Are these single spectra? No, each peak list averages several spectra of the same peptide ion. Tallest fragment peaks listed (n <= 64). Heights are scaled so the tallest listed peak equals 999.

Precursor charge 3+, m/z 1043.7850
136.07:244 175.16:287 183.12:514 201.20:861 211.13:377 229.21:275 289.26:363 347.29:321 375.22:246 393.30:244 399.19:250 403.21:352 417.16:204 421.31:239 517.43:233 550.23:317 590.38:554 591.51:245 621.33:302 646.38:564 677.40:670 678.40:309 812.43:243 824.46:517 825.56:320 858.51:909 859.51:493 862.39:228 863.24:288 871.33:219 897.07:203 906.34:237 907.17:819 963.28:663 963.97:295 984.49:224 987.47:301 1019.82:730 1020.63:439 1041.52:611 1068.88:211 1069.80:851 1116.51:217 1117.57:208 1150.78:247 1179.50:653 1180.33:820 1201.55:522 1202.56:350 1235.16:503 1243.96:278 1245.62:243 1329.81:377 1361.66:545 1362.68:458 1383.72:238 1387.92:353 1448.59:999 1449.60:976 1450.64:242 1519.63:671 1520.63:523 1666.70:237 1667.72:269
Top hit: EVEDGDQGYVLLAQDDHEEEPDEVENR
How sure: 99%
Mods: none | Molecular formula: C129H193N35O56 | Calculated mass: 3128.3330 Da | Explained intensity: 32%
Labelled peaks: y1 +R at 175.16, y2 +N at 289.26, y4 +VE at 517.43, y5 +E at 646.38, y7 +PD at 858.51, y8 +E at 987.47, y9 +E at 1116.51, y10 +E at 1245.62, y14++ at 871.33, y15++ +A at 906.34, y16++ +L at 963.28, y17++ +L at 1019.82, y18++ +V at 1068.88, y19++ +Y at 1150.78, y20++ +G at 1179.50, b2 +EV at 229.21, b2-H2O at 211.13, b8-H2O at 812.43, a2 at 201.20, imm Y at 136.07, y7 isotope at 859.51

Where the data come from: Species: Zea mays. Fragmentation was done with HCD. Expect fragment mass errors of up to 0.5 m/z.